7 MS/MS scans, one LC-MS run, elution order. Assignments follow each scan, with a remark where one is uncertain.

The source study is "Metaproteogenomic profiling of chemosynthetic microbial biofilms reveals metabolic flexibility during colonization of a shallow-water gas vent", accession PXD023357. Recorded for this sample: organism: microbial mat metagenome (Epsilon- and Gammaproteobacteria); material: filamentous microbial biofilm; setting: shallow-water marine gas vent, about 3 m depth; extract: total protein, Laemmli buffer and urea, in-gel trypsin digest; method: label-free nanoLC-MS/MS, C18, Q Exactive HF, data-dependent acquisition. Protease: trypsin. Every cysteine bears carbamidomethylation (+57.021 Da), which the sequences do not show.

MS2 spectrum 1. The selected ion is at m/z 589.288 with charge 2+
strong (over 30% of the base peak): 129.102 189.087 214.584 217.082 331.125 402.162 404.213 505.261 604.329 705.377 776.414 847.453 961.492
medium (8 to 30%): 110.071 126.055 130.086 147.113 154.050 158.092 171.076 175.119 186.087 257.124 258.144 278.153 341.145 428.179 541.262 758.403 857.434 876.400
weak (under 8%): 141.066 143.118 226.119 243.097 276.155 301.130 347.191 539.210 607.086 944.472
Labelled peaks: no assignments
Best candidate: unassigned
Measured neutral mass: 1176.561 Da

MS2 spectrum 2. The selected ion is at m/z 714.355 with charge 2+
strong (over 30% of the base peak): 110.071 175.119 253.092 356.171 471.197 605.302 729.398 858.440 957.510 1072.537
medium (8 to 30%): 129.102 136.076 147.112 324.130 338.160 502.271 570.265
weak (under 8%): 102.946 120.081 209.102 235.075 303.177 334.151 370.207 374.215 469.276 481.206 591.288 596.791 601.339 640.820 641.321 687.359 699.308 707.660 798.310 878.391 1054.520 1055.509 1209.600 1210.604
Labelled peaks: no assignments
Best candidate: none found
Measured neutral mass: 1426.695 Da

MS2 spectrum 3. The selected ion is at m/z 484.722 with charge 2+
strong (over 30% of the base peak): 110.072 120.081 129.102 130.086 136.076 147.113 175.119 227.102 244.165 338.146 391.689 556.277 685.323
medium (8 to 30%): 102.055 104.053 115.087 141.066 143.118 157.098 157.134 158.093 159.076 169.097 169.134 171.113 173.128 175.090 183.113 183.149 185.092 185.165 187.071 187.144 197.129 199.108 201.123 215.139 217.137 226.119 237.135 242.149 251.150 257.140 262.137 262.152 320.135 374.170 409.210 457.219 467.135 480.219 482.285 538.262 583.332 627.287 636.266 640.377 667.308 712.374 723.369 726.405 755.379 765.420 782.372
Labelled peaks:
mz,ion
102.055,imm(E)
120.081,imm(F)
129.102,y1-H2O
130.086,y1-NH3
147.113,y1
159.076,a2
187.071,b2
262.137,y2
374.170,PEF internal
391.689,y6++
409.210,y3
538.262,y4-H2O
556.277,y4
636.266,PEFFD internal
667.308,y5-H2O
685.323,y5
782.372,y6
Best candidate: ADPEFFDK - 95%
Measured neutral mass: 967.429 Da
Residues whose order the peaks leave open: A1-D2

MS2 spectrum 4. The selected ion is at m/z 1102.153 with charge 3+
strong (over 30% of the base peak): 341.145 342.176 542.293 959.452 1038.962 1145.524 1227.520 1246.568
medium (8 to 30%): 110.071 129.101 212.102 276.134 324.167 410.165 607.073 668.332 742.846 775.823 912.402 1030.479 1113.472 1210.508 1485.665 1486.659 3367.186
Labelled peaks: no assignments
Best candidate: unidentified
Measured neutral mass: 3303.437 Da

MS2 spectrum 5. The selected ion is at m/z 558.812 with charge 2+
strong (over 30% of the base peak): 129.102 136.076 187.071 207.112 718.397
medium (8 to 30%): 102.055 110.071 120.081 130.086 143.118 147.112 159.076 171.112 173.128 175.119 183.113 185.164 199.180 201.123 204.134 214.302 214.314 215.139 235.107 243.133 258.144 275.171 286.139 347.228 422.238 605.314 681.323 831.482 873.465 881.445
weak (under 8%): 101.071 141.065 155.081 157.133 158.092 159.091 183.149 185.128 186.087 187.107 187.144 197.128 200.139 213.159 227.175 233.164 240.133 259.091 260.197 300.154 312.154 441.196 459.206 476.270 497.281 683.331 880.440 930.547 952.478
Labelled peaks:
mz,ion
102.055,imm(E)
129.102,y1-H2O
130.086,y1-NH3
147.112,y1
159.076,a2
187.071,b2
258.144,a3
260.197,y2
286.139,b3
347.228,y3
459.206,IEES internal
476.270,y4
605.314,y5
718.397,y6
831.482,y7
930.547,y8
Best candidate: GEVIIEESLK - 99%
Measured neutral mass: 1115.609 Da
Residues whose order the peaks leave open: G1-E2

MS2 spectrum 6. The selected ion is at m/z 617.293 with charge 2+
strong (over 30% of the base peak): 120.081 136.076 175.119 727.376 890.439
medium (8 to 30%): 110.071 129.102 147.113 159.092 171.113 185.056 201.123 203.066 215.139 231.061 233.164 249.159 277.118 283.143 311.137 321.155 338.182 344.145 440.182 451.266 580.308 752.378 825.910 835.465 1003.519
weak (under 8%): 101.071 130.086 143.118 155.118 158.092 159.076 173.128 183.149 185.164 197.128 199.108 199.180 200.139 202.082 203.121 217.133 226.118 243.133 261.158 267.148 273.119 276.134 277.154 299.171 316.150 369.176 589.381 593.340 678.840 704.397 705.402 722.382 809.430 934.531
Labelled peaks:
mz,ion
120.081,imm(F)
136.076,imm(Y)
158.092,y1-NH3
175.119,y1
203.066,a2
215.139,EI-CO internal
231.061,b2
243.133,EI internal
249.159,IY-CO internal
277.118,FE internal
277.154,IY internal
283.143,YF-CO internal
311.137,YF internal
316.150,a3
321.155,y2-NH3
338.182,y2
344.145,b3
440.182,YFE internal
451.266,y3
580.308,y4
727.376,y5
890.439,y6
1003.519,y7
Best candidate: DDIYFEIYR - 98%
Measured neutral mass: 1232.571 Da
Residues whose order the peaks leave open: none

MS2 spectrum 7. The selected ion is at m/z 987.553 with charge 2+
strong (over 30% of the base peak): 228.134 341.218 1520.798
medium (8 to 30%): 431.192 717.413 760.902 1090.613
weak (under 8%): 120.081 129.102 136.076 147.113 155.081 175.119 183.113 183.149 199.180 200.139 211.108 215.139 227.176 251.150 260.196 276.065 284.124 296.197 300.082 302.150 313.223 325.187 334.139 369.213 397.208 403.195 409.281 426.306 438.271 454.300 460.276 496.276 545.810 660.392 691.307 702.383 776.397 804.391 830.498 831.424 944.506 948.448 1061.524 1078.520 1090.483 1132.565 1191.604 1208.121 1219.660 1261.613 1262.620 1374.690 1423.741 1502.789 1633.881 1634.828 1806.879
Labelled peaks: no assignments
Best candidate: none found
Measured neutral mass: 1973.091 Da